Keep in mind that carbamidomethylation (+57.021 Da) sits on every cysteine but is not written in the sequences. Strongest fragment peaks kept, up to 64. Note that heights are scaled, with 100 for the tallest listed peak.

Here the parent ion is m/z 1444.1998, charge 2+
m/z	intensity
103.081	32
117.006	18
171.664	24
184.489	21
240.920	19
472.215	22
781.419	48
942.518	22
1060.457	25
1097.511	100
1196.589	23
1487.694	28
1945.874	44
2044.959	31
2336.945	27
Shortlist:
  GPSGLGFNIVGGTDQQYVSNDSGIYVSR (prob. 60%)
  other (prob. 40%)
Observed mass: 2886.385 Da
Marked peaks:
103.081	32	n/a
117.006	18	n/a
171.664	24	n/a
184.489	21	n/a
240.920	19	n/a
472.215	22	n/a
781.419	48	y7
942.518	22	b10
1060.457	25	n/a
1097.511	100	y10
1196.589	23	y11
1487.694	28	y13
1945.874	44	y18
2044.959	31	y19
2336.945	27	n/a

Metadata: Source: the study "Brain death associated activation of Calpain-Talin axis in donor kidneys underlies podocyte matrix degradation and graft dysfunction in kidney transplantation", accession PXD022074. Sample from Homo sapiens. Sample conditions: run type: fraction series; material: kidney cortex biopsy, pooled; fraction: gel slice 22. Enzyme used for proteolysis: trypsin. Analysis was carried out on Q Exactive HF.